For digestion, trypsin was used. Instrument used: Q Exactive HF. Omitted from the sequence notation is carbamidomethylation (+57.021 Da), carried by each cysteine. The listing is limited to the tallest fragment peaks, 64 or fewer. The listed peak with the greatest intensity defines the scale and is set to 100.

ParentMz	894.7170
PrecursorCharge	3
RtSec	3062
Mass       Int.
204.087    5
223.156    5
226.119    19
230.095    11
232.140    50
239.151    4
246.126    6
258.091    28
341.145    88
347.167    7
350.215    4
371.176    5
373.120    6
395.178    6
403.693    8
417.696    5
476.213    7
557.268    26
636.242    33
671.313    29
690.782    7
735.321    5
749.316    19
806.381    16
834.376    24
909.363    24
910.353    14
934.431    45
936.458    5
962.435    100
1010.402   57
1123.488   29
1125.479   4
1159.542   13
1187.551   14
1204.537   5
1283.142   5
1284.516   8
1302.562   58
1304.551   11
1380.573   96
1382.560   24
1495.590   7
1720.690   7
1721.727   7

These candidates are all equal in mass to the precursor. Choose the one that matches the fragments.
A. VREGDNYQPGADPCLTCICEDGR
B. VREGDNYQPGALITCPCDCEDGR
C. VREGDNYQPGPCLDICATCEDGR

Best fit: A
Matches (b and y ions) = 19 for A, 12 for B and 10 for C.

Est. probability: 99%
Matched peaks:
962.44 → b8
1380.57 → y11
341.15 → int(PGAD)
1302.56 → b12
1010.40 → y8
232.14 → y2
636.24 → y5
671.31 → b6
1123.49 → y9
258.09 → int(PC)
557.27 → b5
909.36 → y7
834.38 → b7
226.12 → int(QP)
749.32 → y6
806.38 → a7
1187.55 → b11
1159.54 → a11
230.10 → y4-NH3++
1495.59 → y12
347.17 → y3
1720.69 → y15
476.21 → y4
690.78 → y11++
373.12 → int(DPC)
417.70 → b7++
371.18 → int(PCL)
239.15 → b2-NH3